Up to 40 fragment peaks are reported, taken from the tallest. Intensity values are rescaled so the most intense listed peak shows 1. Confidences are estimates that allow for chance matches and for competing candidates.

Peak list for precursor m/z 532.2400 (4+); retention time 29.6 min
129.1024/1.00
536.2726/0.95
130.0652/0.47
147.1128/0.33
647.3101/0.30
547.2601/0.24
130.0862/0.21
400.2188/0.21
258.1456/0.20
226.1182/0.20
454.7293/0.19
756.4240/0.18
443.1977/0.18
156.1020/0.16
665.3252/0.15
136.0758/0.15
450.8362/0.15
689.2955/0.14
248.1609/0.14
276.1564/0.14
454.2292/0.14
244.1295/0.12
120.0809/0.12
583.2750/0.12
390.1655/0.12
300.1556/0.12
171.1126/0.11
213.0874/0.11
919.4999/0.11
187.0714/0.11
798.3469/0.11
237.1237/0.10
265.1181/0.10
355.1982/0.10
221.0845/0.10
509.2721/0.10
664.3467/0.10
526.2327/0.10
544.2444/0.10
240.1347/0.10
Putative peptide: LGEM[Oxidation]WNNTAADDKQPYEK, probability 90%
Modifications: oxidation on M4
Calculated mass: 2124.9422 Da
Matched intensity: 55%
Bonds covered: 7 of 17
Species: Homo sapiens
Ion assignments: 129.1024 (y1-H2O), 536.2726 (y4), 147.1128 (y1), 647.3101 (y5-NH3), 547.2601 (y9 2+), 130.0862 (y1-NH3), 258.1456 (y2-H2O), 226.1182 (internal TAA-H2O), 136.0758 (imm. Y), 276.1564 (y2), 454.2292 (y7 2+), 244.1295 (internal TAA), 390.1655 (internal PYE), 300.1556 (b3), 171.1126 (b2)

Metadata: The sample was sourced from Homo sapiens. Peptides were generated by digestion with trypsin. Note that fragmentation was by HCD.